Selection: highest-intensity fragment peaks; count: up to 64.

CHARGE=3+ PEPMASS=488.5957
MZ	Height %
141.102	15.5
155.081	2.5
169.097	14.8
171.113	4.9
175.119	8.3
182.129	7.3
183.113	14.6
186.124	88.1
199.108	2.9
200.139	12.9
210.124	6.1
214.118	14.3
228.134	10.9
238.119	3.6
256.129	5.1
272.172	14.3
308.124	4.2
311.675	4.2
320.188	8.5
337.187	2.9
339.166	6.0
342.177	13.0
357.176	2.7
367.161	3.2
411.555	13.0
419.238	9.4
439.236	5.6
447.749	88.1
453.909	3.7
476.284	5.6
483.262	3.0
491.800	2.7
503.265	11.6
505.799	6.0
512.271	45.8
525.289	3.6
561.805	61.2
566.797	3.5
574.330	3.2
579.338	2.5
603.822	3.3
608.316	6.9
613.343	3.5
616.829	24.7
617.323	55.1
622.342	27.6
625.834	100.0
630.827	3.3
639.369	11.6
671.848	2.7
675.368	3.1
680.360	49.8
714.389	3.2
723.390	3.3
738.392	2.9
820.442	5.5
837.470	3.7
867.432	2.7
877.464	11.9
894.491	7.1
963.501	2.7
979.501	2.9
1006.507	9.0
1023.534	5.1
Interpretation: NVQVEGPTPNRPR (confidence 99%)
Elemental formula: C61H102N22O20; Share of listed intensity explained: 78%; Cleavages seen: 9 of 12; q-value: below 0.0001; Taxon: Mus musculus; Observed mass: 1462.765 Da
Peak assignments: y1 = 175.119, y2 = 272.172, y5 = 639.369, y5(2+) = 320.188, y7 = 837.470, y7(2+) = 419.238, y8 = 894.491, y8(2+) = 447.749, y9 = 1023.534, y9(2+) = 512.271, y10(2+) = 561.805, y11(2+) = 625.834, y12(2+) = 675.368, b2 = 214.118, b3 = 342.177, y4-17 = 525.289, y5-17 = 622.342, y5-17(2+) = 311.675, y6-17 = 723.390, y7-17 = 820.442, y8-17 = 877.464, y8-17(2+) = 439.236, y9-17 = 1006.507, y9-18(2+) = 503.265, y11-18(2+) = 616.829, y11-17(2+) = 617.323, a2 = 186.124, GP internal = 155.081, PT-28 internal = 171.113, PT internal = 199.108, VQ-28 internal = 200.139, VQ internal = 228.134, GPT-18 internal = 238.119, GPT internal = 256.129, QVE-18 internal = 339.166, QVE internal = 357.176

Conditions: The analysis was done without digesting the sample with a protease. The instrument was Q Exactive.